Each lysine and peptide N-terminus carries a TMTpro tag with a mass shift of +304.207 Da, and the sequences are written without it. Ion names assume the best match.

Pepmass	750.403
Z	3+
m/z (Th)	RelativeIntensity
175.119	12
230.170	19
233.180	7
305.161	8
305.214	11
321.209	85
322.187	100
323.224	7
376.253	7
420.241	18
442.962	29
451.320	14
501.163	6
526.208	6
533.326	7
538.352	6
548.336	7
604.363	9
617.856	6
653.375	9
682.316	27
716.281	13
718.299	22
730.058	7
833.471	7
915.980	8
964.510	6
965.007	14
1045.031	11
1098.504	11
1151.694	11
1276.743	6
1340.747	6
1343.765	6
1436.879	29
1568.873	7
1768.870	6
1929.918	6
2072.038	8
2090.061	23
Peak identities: 175.12 = y1; 322.19 = y2; 682.32 = y6; 1098.50 = y10; 420.24 = b1; 533.33 = b2; 604.36 = b3; 1151.69 = b5; 964.51 = b13++; 305.16 = y2-NH3; 305.21 = intact tag
Hits:
1. DLAKDITSDTSGDFR 0.99
Modifications: only the fixed ones
Molecular formula: C84[13C]14H159N21[15N]4O34
Calculated monoisotopic mass: 2248.1832 Da
Bonds covered: 7 of 14
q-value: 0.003
Protein: Annexin A1 (Anxa1, P10107)
Residues: 163-177
Species: Mus musculus
Measured neutral mass: 2248.187 Da

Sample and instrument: This sample is of Mus musculus origin. Recorded for this sample: strain: C57BL/6J; genotype: wild type; mixed in run: ages 6, 15, 24 and 30 months. Digestion was done with trypsin. The mass spectrometer was Orbitrap Fusion Lumos.